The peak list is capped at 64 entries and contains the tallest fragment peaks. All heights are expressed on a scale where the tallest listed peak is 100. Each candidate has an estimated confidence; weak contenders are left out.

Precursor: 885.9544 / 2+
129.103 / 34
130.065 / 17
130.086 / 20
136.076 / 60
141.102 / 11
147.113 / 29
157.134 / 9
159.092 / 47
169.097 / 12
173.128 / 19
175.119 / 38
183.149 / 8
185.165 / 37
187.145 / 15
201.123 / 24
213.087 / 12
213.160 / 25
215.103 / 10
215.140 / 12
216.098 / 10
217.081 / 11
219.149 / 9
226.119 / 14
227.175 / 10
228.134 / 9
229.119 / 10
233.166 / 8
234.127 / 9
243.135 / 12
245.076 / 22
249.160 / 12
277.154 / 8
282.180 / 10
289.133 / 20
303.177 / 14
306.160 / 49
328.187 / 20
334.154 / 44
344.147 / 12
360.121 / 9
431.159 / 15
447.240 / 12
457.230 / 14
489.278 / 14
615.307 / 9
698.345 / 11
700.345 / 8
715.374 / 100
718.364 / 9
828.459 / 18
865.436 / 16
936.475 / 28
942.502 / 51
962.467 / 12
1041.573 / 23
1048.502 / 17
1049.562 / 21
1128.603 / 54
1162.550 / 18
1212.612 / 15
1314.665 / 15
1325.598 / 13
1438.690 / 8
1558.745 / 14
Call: IVDEWSVNIPESVQR
ID confidence: 99%
Also possible: none found
Precursor error: -0.3 ppm; Intensity explained: 40%; Species: Caenorhabditis elegans; Measured neutral mass: 1769.894 Da
Annotation:
129.103 / 34 ?
130.065 / 17 ?
130.086 / 20 ?
136.076 / 60 ?
141.102 / 11 ?
147.113 / 29 ?
157.134 / 9 ?
159.092 / 47 immonium W
169.097 / 12 ?
173.128 / 19 ?
175.119 / 38 y(1)
183.149 / 8 ?
185.165 / 37 a(2)
187.145 / 15 ?
201.123 / 24 ?
213.087 / 12 ?
213.160 / 25 b(2)
215.103 / 10 ?
215.140 / 12 ?
216.098 / 10 ?
217.081 / 11 ?
219.149 / 9 ?
226.119 / 14 ?
227.175 / 10 ?
228.134 / 9 ?
229.119 / 10 ?
233.166 / 8 ?
234.127 / 9 ?
243.135 / 12 ?
245.076 / 22 ?
249.160 / 12 ?
277.154 / 8 ?
282.180 / 10 ?
289.133 / 20 ?
303.177 / 14 y(2)
306.160 / 49 ?
328.187 / 20 b(3)
334.154 / 44 ?
344.147 / 12 internal VDE
360.121 / 9 ?
431.159 / 15 internal DEW
447.240 / 12 ?
457.230 / 14 b(4)
489.278 / 14 y(4)
615.307 / 9 ?
698.345 / 11 y(6)-NH3
700.345 / 8 ?
715.374 / 100 y(6)
718.364 / 9 ?
828.459 / 18 y(7)
865.436 / 16 ?
936.475 / 28 ?
942.502 / 51 y(8)
962.467 / 12 ?
1041.573 / 23 y(9)
1048.502 / 17 ?
1049.562 / 21 ?
1128.603 / 54 y(10)
1162.550 / 18 ?
1212.612 / 15 ?
1314.665 / 15 ?
1325.598 / 13 ?
1438.690 / 8 ?
1558.745 / 14 y(13)

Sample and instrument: Species listed for the study: Caenorhabditis elegans and Homo sapiens. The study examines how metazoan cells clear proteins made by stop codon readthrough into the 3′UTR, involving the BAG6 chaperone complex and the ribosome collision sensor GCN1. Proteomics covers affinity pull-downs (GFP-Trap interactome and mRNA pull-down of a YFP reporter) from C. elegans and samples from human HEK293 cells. Worm lysates were used for GFP-Trap or UV-crosslinked biotinylated-probe mRNA pull-down. Bound proteins were digested on-bead with the iST kit (trypsin) and measured label-free on a Q Exactive HF. Peptides were generated by digestion with trypsin. MS instrument: Q Exactive HF | fragmentation: HCD.